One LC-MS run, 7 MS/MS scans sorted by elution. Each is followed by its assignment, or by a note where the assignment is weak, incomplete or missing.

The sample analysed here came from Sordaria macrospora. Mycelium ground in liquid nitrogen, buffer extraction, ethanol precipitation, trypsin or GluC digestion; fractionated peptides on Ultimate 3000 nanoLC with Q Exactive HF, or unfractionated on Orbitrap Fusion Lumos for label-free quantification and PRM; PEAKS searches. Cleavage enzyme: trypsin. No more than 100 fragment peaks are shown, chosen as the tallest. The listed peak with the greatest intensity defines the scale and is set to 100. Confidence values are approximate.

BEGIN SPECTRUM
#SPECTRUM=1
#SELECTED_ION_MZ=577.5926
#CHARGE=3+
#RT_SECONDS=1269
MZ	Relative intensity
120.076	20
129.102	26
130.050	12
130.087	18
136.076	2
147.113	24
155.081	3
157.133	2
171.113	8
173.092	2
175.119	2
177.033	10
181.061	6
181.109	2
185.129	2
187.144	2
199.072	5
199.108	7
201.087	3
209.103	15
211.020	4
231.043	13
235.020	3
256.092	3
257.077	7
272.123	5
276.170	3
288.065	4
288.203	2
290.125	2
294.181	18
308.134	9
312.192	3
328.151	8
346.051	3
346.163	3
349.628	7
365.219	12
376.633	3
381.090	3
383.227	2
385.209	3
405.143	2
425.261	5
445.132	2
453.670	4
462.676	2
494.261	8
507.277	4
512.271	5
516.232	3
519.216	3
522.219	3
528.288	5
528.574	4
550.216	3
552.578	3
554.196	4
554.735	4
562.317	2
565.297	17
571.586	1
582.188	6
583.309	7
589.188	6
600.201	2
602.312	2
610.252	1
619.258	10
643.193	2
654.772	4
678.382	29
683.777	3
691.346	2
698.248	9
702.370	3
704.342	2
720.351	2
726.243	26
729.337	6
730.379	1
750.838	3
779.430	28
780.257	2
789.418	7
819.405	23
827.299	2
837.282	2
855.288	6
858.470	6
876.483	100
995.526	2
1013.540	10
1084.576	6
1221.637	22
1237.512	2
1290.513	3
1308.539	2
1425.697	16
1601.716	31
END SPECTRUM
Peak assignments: y(1)-H2O = 129.10 | y(1)-NH3 = 130.09 | y(1) = 147.11 | internal LA-CO = 157.13 | internal PT-CO = 171.11 | internal AE-CO = 173.09 | internal HA-CO = 181.11 | internal LA = 185.13 | internal PT = 199.11 | internal AE = 201.09 | internal HA = 209.10 | internal AEA = 272.12 | y(2)-H2O = 276.17 | y(2) = 294.18 | internal PTL = 312.19 | internal HAH = 346.16 | y(3) = 365.22 | internal PTLA = 383.23 | internal LAEA = 385.21 | y(4) = 494.26 | y(9) 2+ = 507.28 | internal PTLAE = 512.27 | y(5) = 565.30 | precursor-H2O 3+ = 571.59 | internal PTLAEA = 583.31 | y(11)-H2O 2+ = 602.31 | b(9)-H2O 2+ = 610.25 | b(9) 2+ = 619.26 | y(6) = 678.38 | b(10) 2+ = 683.78 | y(7) = 779.43 | b(5)-H2O = 837.28 | b(5) = 855.29 | y(8)-H2O = 858.47 | y(8) = 876.48 | y(9)-H2O = 995.53 | y(9) = 1013.54 | y(10) = 1084.58 | y(11) = 1221.64 | b(9) = 1237.51
Peptide candidates:
1. TC[+305.0682]HAHPTLAEAFK	strong
Precursor mass error: +0.4 ppm
Share of listed intensity explained: 56%
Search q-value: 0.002
Taxon: Sordaria macrospora
Stretches of unproven order: T1-C2

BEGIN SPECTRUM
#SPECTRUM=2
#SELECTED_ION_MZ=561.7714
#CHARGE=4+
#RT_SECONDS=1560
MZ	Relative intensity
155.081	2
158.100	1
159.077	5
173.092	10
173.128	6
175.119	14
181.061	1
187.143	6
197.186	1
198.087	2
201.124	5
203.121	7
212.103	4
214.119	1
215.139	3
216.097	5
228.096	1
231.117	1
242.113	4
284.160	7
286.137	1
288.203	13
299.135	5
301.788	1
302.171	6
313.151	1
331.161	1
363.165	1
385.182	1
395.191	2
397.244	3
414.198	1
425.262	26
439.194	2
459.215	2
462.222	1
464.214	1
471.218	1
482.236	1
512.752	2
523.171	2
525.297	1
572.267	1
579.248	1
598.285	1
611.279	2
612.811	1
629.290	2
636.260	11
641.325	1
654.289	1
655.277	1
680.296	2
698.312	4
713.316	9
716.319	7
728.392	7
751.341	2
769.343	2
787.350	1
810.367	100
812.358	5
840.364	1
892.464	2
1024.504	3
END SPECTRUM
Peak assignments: b(2)-H2O = 155.08 | internal TG = 159.08 | b(2) = 173.09 | internal TV-CO = 173.13 | y(1) = 175.12 | internal TI-CO = 187.14 | internal SQ-H2O = 198.09 | internal TV = 201.12 | b(3)-H2O = 212.10 | internal TI = 215.14 | internal SQ = 216.10 | internal TVT-H2O = 284.16 | y(2) = 288.20 | internal TVT = 302.17 | b(4)-H2O = 313.15 | b(4) = 331.16 | b(5)-H2O = 414.20 | y(3) = 425.26 | b(6)-H2O = 471.22 | y(8) 2+ = 512.75 | internal PC[+47.9847]HH = 523.17 | b(7)-H2O = 572.27 | y(10) 2+ = 612.81 | b(8)-H2O = 629.29 | internal PC[+47.9847]HHI = 636.26 | y(5) = 713.32 | b(9)-H2O = 716.32 | b(10)-H2O = 787.35 | y(6) = 810.37 | y(8) = 1024.50
Peptide candidates:
1. ATGTTGTGSASQTVTIPC[+47.9847]HHIR	weak

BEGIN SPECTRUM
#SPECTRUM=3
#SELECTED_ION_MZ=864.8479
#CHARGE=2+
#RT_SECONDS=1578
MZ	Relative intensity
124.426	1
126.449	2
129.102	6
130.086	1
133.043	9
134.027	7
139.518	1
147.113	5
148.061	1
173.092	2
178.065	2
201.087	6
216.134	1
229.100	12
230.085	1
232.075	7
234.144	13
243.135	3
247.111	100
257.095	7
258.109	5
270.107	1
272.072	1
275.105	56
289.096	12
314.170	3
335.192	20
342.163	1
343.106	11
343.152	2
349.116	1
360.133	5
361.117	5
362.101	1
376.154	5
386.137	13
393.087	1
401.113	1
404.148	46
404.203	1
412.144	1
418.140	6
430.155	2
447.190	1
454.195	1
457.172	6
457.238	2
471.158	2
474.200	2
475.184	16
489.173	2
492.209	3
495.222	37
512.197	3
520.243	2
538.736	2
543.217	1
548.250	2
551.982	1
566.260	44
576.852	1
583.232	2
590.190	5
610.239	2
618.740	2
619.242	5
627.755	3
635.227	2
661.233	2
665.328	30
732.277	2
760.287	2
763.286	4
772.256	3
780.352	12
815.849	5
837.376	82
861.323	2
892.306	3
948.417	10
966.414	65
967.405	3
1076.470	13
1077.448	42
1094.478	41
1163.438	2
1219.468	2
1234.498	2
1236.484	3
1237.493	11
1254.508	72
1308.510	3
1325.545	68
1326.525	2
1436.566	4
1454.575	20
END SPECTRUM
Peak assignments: nothing assigned
Peptide candidates: none found

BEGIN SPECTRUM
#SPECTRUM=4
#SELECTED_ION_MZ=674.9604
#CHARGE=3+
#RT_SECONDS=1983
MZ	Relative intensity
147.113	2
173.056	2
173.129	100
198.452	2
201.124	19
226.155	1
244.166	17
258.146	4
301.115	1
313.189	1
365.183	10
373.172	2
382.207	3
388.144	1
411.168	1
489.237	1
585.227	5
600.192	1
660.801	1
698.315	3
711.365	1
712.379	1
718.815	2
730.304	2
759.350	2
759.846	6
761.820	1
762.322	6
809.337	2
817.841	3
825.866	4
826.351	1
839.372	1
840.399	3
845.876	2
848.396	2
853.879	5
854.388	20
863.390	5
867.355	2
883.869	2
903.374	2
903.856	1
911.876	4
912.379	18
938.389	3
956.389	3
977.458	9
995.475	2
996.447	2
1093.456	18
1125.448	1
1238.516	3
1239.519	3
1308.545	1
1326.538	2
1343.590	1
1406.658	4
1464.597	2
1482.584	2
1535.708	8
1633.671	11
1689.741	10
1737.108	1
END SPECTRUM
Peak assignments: y(1) = 147.11 | internal GD = 173.06 | a(2) = 173.13 | b(2) = 201.12 | y(2)-H2O = 226.16 | y(2) = 244.17 | b(3) = 258.15 | internal GDQ = 301.12 | y(3)-H3PO4 = 313.19 | b(4) = 373.17 | internal GDQS = 388.14 | y(3) = 411.17 | y(5) = 585.23 | y(11) 2+ = 660.80 | y(6) = 698.32 | y(13) 2+ = 761.82 | y(7)-H2O = 809.34 | y(14) 2+ = 825.87 | y(16)-NH3 2+ = 903.37 | y(16) 2+ = 911.88 | y(8)-H2O = 938.39 | y(8) = 956.39 | y(9)-H3PO4 = 995.48 | y(9) = 1093.46 | b(12)-NH3 = 1308.55 | y(14)-NH3 = 1633.67
Peptide candidates:
1. SLGDQSDNIHEEISSS[+79.9663]PK	strong
Precursor mass error: +0.7 ppm
Share of listed intensity explained: 58%
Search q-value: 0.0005
Taxon: Sordaria macrospora
Stretches of unproven order: S1-L2, S6-D7, N8-I9

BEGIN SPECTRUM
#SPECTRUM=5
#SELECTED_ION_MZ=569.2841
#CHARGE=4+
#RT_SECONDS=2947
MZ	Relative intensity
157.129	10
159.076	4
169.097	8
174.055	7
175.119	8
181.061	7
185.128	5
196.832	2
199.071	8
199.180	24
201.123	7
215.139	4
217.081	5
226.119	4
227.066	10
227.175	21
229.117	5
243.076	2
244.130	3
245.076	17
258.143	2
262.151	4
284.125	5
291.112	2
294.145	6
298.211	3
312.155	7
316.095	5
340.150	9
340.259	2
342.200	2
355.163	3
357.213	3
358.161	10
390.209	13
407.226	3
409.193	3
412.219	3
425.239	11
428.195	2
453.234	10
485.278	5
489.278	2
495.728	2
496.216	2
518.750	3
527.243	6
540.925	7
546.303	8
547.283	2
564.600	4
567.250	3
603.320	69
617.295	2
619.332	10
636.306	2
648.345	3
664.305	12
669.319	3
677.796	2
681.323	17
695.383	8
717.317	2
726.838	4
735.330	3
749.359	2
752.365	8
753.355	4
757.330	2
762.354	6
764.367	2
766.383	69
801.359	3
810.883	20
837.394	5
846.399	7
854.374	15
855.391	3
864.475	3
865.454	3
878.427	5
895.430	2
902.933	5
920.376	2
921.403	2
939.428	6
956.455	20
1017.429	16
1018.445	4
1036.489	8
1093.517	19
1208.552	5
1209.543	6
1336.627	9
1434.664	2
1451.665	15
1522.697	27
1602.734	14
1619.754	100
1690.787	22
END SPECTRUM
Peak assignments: internal AP = 169.10 | y(1) = 175.12 | internal LA = 185.13 | internal LL-CO = 199.18 | internal DL-CO = 201.12 | a(2) = 217.08 | b(2)-H2O = 227.07 | internal LL = 227.18 | internal DL = 229.12 | internal DK = 244.13 | b(2) = 245.08 | y(2) = 262.15 | internal PAD = 284.13 | internal LLA = 298.21 | b(3)-H2O = 340.15 | internal LLL = 340.26 | internal DLL = 342.20 | internal APAD = 355.16 | b(3) = 358.16 | y(3) = 390.21 | internal PADK = 412.22 | b(4)-H2O = 453.23 | y(4) = 489.28 | internal DKDH = 496.22 | internal PADKD = 527.24 | y(5) = 546.30 | y(6) = 603.32 | internal PADKDH = 664.31 | y(7)-NH3 = 749.36 | y(7) = 766.38 | y(15)-NH3 2+ = 837.39 | y(8)-NH3 = 939.43 | y(8) = 956.46 | y(9) = 1093.52 | y(10) = 1208.55 | y(11) = 1336.63 | y(12) = 1451.67 | y(13) = 1522.70 | y(14)-NH3 = 1602.73 | y(14) = 1619.75 | y(15) = 1690.79
Peptide candidates:
1. EDLLLAPADKDHW[+3.9949]YGGVQSR	strong
Precursor mass error: -0.2 ppm
Share of listed intensity explained: 66%
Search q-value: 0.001
Taxon: Sordaria macrospora
Stretches of unproven order: E1-D2

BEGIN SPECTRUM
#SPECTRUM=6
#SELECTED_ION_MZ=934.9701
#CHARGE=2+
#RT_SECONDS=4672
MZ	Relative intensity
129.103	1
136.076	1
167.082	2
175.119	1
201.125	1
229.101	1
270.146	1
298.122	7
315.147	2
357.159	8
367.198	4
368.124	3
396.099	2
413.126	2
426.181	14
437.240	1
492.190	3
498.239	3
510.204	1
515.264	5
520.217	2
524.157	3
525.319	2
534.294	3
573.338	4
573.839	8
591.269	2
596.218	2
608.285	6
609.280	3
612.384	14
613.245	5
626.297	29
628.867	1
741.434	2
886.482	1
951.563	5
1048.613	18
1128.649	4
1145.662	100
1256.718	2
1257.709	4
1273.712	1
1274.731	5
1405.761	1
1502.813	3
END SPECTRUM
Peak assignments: y(1) = 175.12 | b(2) = 201.13 | internal PM = 229.10 | b(3)-H3PO4 = 270.15 | internal PMQ = 357.16 | b(4)-H3PO4 = 367.20 | b(3) = 368.12 | internal S[+79.9663]PM = 396.10 | internal PPLE = 437.24 | b(5)-H3PO4 = 498.24 | internal S[+79.9663]PMQ = 524.16 | internal PPPLE = 534.29 | y(10) 2+ = 573.34 | b(5) = 596.22 | y(5) = 612.38 | b(6)-H3PO4 = 626.30 | y(6) = 741.43 | y(8) = 951.56 | y(9) = 1048.61 | y(10)-NH3 = 1128.65 | y(10) = 1145.66 | y(11)-NH3 = 1256.72 | y(11) = 1273.71
Peptide candidates:
1. TVS[+79.9663]PMQPPPLEPVQLR	very strong
Precursor mass error: -0.6 ppm
Share of listed intensity explained: 72%
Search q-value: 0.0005
Taxon: Sordaria macrospora
Stretches of unproven order: T1-V2, P4-M5, P9-L10, P12-L15

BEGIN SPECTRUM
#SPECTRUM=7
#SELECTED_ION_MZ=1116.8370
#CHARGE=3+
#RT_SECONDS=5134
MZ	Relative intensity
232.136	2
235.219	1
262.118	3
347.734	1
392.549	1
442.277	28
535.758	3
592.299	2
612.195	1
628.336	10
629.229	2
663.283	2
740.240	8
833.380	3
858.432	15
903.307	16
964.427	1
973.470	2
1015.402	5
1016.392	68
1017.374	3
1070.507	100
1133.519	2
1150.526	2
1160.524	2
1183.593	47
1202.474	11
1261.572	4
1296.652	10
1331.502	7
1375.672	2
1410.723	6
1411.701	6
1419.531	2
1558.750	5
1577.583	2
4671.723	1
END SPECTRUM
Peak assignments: y(2) = 232.14 | internal FN = 262.12 | y(4) = 442.28 | y(10) 2+ = 535.76 | y(11) 2+ = 592.30 | b(5) = 612.20 | y(6) = 628.34 | b(6) = 740.24 | y(8) = 858.43 | b(7) = 903.31 | y(9) = 973.47 | b(8) = 1016.39 | y(10) = 1070.51 | y(11) = 1183.59 | b(9) = 1202.47 | b(10) = 1331.50 | y(13) = 1410.72
Peptide candidates:
1. HN[+0.9840]DDEQYIWESSAGGTFNIIPDTEGEPLGR	moderate